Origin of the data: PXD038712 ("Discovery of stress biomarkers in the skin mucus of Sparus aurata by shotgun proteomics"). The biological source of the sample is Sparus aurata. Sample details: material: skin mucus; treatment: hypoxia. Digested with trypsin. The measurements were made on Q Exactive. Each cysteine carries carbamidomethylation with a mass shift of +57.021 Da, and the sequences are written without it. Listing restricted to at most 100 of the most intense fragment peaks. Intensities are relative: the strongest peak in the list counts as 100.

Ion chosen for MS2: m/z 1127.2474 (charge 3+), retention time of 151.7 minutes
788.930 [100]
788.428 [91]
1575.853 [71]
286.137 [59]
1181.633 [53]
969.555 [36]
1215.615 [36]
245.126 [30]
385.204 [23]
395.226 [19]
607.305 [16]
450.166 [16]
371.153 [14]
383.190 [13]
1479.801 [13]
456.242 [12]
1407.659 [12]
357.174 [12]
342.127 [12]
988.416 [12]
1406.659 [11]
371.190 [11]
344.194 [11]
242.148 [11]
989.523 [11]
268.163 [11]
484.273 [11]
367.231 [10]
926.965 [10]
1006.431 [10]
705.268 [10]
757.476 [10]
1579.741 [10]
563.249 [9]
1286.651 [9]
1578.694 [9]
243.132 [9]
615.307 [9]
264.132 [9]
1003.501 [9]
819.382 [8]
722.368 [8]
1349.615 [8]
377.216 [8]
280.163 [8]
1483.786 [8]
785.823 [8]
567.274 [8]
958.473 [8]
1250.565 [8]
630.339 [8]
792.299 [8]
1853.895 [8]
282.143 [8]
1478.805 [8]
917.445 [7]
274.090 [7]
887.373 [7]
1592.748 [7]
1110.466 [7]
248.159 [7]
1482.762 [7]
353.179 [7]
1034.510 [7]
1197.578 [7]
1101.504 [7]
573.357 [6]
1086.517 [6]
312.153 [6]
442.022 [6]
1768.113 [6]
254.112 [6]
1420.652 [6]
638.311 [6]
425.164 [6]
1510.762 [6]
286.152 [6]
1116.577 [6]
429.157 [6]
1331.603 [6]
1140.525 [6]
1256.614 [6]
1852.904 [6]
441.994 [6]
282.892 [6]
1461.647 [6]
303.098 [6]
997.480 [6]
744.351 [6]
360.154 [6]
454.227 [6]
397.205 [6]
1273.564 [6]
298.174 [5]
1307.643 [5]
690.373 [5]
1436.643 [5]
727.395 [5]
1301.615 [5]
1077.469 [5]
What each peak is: 573.357 (y5), 757.476 (y7), 969.555 (y9), 1181.633 (y11), 1478.805 (y14), 1575.853 (y15), 788.428 (y15++), 286.137 (b3), 385.204 (b4), 456.242 (b5), 242.148 (int. AVA), 264.132 (int. PPS-H2O), 268.163 (int. VAP), 280.163 (int. PSI-H2O), 282.143 (int. PPS), 298.174 (int. PSI), 342.127 (int. PDE), 344.194 (int. PFV), 383.190 (int. VAPD), 395.226 (int. PPSI), 397.205 (int. PDAI), 425.164 (int. PDPD), 429.157 (int. PDES), 607.305 (int. PPSIPD), 705.268 (int. PDESFE), 788.930 (y15++ isotope), 1479.801 (y14 isotope)
Sequence: DVAVAPDESFESLTPFVPPSIPDPDAILLEAK
Est. probability: 0.90
Close rivals: none found
Elemental formula: C155H239N33O51 | Theoretical neutral mass: 3378.7123 Da | Error: +2.4 ppm | Bonds covered: 9 of 31 | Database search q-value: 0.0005 | Source protein: TAP binding protein like (tapbpl, A0A671WL64) | Protein positions: 57-88 | Species: Sparus aurata